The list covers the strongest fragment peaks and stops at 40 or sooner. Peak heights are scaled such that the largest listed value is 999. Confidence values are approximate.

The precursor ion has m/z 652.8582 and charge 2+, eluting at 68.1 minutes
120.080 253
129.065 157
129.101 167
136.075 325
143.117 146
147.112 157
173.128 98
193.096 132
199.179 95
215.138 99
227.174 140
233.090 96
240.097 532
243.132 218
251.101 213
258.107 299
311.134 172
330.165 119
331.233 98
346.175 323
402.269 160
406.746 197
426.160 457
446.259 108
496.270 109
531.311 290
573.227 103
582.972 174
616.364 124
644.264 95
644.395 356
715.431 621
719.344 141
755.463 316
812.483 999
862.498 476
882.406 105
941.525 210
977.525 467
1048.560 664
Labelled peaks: 129.101: y1-H2O, 136.075: imm(Y), 147.112: y1, 233.090: b2-H2O, 251.101: b2, 330.165: int. SLE, 346.175: b3-H2O, 406.746: y7++, 446.259: y3, 616.364: y5, 715.431: y6, 812.483: y7, 941.525: y8
Matches:
- YSLEPVAVE(+57.02)LK: favoured

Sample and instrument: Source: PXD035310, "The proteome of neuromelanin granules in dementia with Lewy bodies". The sample originates from Homo sapiens. The digesting enzyme was trypsin. For these measurements the instrument was Orbitrap Fusion Lumos and fragmentation was done by HCD.